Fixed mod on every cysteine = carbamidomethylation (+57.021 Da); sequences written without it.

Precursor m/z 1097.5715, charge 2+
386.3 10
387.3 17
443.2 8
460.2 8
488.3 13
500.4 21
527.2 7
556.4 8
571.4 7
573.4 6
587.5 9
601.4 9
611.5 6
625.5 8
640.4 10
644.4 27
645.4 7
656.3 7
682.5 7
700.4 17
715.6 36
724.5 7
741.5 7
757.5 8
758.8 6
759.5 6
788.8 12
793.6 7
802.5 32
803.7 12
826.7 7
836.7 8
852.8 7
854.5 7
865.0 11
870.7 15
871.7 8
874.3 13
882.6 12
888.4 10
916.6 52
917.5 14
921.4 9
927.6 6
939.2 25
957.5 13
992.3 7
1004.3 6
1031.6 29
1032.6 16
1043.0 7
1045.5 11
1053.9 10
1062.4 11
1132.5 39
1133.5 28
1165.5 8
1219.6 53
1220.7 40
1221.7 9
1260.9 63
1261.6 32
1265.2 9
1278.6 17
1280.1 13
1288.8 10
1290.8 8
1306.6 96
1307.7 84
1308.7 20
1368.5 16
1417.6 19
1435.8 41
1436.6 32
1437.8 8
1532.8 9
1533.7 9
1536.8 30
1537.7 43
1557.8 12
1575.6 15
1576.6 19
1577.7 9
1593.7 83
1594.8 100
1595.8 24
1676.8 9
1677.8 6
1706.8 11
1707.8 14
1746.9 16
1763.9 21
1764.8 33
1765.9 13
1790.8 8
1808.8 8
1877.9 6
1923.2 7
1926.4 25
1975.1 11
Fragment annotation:
y3: 387.3
a5: 460.2
b5: 488.3
y4: 500.4
a6: 573.4
y5: 587.5
b6: 601.4
b7-H2O: 640.4
y6: 644.4
y6 13C: 645.4
y7: 715.6
b8-H2O: 741.5
b8: 759.5
y8: 802.5
y8 13C: 803.7
y18++: 882.6
b9: 888.4
y9: 916.6
y9 13C: 917.5
y19++: 939.2
b10-H2O: 957.5
y10: 1031.6
y10 13C: 1032.6
y11: 1132.5
y11 13C: 1133.5
y12: 1219.6
y12 13C: 1220.7
b13: 1278.6
y13: 1306.6
y13 13C: 1307.7
y14: 1435.8
y14 13C: 1436.6
b16-H2O: 1532.8
y15: 1536.8
y16: 1593.7
y16 13C: 1594.8
b18-H2O: 1676.8
y17: 1706.8
y17 13C: 1707.8
y18-NH3: 1746.9
y18: 1763.9
b19-NH3: 1790.8
Ranked matches: {"IGFLGLGTESSTDNSAGSIIVR": 0.99}
PTMs: none; Monoisotopic mass: 2193.1277 Da; Explained intensity: 61%; Backbone bonds with an ion: 17 of 21; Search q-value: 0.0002; Protein match: Hydroxymethylglutaryl-coenzyme A synthase N-terminal domain-containing protein (TCDM_09531, V5B9Q1); Position in protein: 78-99; Neutral mass: 2193.128 Da

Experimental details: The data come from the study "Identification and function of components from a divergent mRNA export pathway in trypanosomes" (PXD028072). Taxonomy: Trypanosoma cruzi Dm28c. Sample conditions: strain: Dm28c; genotype: wild type. Digestion: trypsin. Spectra from LTQ Orbitrap XL ETD. Fragment masses are of low resolution, good to about 0.5 m/z.